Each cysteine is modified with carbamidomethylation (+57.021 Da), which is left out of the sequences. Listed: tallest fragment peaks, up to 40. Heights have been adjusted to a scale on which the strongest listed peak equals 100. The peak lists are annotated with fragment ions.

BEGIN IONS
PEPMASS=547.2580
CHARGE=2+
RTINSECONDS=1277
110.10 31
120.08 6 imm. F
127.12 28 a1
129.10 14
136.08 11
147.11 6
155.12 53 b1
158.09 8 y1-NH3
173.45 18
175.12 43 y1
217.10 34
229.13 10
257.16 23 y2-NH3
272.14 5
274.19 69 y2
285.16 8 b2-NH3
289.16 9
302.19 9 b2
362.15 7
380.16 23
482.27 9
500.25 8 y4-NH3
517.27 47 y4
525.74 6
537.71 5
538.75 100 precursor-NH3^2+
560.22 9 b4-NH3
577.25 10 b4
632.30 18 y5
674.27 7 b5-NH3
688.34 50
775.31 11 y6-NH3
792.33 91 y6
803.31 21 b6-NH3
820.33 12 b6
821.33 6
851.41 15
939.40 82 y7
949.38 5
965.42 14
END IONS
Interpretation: (+26)-KFCDNEVR (90%)
Modifications: an acetaldehyde adduct on the N-terminus
Mass error: -0.7 ppm
Explained intensity: 71%
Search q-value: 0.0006
Protein match: Acyl-CoA dehydrogenase, C-terminal domain protein (acdA, D5REL3)
Species: Fusobacterium nucleatum

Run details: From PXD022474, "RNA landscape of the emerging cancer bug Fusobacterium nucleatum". The sample material stems from Fusobacterium nucleatum subsp. nucleatum ATCC 23726. Recorded for this sample: strain: ATCC 23726. Proteins were subjected to digestion with trypsin. Tandem mass spectra were obtained on Orbitrap Fusion by means of HCD fragmentation.